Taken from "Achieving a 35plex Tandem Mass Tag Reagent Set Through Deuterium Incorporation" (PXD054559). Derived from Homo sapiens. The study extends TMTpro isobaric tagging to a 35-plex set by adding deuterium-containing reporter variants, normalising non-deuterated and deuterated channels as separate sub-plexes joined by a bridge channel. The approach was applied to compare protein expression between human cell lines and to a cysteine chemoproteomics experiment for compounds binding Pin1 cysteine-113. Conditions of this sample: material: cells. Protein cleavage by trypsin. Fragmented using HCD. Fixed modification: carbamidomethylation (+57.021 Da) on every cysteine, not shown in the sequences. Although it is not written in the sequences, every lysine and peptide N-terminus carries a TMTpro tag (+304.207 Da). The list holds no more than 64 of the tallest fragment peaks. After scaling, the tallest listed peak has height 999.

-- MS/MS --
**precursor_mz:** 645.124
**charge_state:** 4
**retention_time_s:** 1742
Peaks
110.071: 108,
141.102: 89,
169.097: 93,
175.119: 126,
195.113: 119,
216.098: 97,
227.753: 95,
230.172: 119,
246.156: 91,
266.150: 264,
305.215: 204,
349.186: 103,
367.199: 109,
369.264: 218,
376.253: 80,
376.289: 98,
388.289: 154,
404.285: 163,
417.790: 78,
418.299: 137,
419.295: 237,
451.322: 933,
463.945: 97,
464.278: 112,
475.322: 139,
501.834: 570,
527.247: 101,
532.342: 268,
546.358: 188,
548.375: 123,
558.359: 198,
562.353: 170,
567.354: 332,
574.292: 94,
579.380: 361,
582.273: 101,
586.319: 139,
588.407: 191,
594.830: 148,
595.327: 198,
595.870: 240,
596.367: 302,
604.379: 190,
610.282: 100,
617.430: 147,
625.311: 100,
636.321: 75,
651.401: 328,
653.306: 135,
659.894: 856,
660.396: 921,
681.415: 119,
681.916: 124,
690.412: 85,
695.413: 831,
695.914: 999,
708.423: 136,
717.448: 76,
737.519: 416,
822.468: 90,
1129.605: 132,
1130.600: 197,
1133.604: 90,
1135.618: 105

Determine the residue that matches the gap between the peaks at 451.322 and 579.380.
Observed 128.058, residue mass 128.059, matched to glutamine (Q).

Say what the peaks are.
m/z 451.322: y1 +K
m/z 579.380: y2 +Q
m/z 708.423: y3 +E
m/z 822.468: y4 +N
m/z 594.830: y8(2+)
m/z 737.519: b1 +K
m/z 369.264: b1(2+)
m/z 417.790: b2(2+) +P
m/z 501.834: b4(2+) +PA
m/z 567.354: b5(2+) +M
m/z 595.870: b6(2+) +G
m/z 659.894: b7(2+) +Q
m/z 695.413: b8(2+) +A
m/z 562.353: y2-NH3
m/z 690.412: y3-H2O
m/z 586.319: y8-NH3(2+)
m/z 141.102: PA-CO internal
m/z 169.097: PA internal
m/z 195.113: PP internal
m/z 216.098: TN internal
m/z 266.150: PPA internal
m/z 367.199: PPAT internal
m/z 582.273: PPAMGQ internal
m/z 610.282: PPATNE internal
m/z 305.215: whole tag
m/z 595.327: y8(2+)+i
m/z 596.367: b6(2+)+i
m/z 660.396: b7(2+)+i
m/z 695.914: b8(2+)+i

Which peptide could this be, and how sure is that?
KPPAMGQAPPATNEQK
Confidence: 99%

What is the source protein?
Serine/threonine-protein kinase tousled-like 2 (TLK2, Q86UE8), residues 346 to 361.

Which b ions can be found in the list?
b1, b2, b4, b5, b6, b7 and b8.

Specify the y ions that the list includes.
y1, y2, y3, y4 and y8.